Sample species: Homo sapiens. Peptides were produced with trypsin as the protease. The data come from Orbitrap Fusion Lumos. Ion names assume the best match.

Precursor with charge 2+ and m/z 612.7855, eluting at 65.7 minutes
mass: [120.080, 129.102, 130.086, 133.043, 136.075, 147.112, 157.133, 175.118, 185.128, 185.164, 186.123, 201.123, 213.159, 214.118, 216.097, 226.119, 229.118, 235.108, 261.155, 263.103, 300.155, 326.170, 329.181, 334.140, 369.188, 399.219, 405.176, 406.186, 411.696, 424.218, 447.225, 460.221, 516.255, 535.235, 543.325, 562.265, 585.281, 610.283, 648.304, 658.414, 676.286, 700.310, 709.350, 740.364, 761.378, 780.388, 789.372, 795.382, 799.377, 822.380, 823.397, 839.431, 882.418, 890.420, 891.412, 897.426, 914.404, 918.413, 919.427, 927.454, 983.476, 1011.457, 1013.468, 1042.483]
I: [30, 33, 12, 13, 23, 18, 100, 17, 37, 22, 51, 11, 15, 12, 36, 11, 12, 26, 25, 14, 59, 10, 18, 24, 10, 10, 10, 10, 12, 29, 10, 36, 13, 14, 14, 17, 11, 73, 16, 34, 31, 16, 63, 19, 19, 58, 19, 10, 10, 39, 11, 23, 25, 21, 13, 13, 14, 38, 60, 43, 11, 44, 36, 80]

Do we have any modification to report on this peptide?
Yes. To be listed: carbamidomethylation on C9.

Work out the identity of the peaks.
- y1, 175.118
- y3, 406.186
- y4, 535.235
- y5, 648.304
- y6, 795.382
- y7, 882.418
- y8, 1011.457
- b2, 214.118
- b8, 890.420
- a2, 186.123
- immonium F, 120.080
- immonium C(cam), 133.043

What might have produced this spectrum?
NVESFLEAC(cam)R (99%)

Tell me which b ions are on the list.
b2 and b8.